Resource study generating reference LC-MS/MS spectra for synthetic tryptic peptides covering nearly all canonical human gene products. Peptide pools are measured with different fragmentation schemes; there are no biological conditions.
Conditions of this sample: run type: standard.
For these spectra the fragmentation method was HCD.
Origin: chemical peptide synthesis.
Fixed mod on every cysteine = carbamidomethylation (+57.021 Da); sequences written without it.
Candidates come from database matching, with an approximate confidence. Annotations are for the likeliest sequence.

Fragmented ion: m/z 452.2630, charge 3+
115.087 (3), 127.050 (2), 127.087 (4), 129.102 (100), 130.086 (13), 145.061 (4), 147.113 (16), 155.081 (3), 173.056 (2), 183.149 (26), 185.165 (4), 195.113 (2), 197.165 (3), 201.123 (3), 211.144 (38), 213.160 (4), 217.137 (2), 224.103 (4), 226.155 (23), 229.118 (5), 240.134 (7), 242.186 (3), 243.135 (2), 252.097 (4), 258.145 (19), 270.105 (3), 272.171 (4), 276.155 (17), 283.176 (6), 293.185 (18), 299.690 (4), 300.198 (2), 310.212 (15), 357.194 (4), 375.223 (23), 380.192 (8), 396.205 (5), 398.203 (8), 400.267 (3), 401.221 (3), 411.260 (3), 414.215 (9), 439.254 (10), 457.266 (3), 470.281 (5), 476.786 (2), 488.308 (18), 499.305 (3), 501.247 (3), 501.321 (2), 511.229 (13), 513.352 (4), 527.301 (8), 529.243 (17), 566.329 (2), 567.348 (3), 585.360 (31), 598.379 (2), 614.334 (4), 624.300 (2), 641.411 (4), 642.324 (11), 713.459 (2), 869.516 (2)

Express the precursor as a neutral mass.
1353.767 Da, from (m/z − 1.00728) × 3.

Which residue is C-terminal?
K (lysine).

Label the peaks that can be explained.
  147.113 y1 +K
  276.155 y2 +E
  375.223 y3 +V
  488.308 y4 +L
  585.360 y5 +P
  293.185 y5 2+
  713.459 y6 +K
  173.056 b2 +DG
  270.105 b3 +P
  398.203 b4 +K
  529.243 b5 +M
  642.324 b6 +L
  129.102 y1-H2O
  130.086 y1-NH3
  258.145 y2-H2O
  567.348 y5-H2O
  252.097 b3-H2O
  380.192 b4-H2O
  511.229 b5-H2O
  145.061 a2
  501.247 a5
  614.334 a6
  127.087 int GP-CO
  155.081 int GP
  183.149 int PL-CO
  185.165 int LV-CO
  201.123 int VE-CO
  211.144 int PL
  213.160 int LV
  226.155 int PK
  229.118 int VE
  242.186 int LK
  283.176 int GPK
  310.212 int PLV
  357.194 int PKM
  414.215 int GPKM
  439.254 int PLVE
  470.281 int PKML
  501.321 int KMLK

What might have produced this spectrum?
DGPKMLKPLVEK
Est. probability: 0.99

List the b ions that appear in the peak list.
b2, b3, b4, b5 and b6.

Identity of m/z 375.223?
Assignment for m/z 375.223: y3, i.e. the last 3 residues (VEK), charge 1+.

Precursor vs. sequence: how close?
A theoretical m/z of 452.2636 puts the error at -1.4 ppm.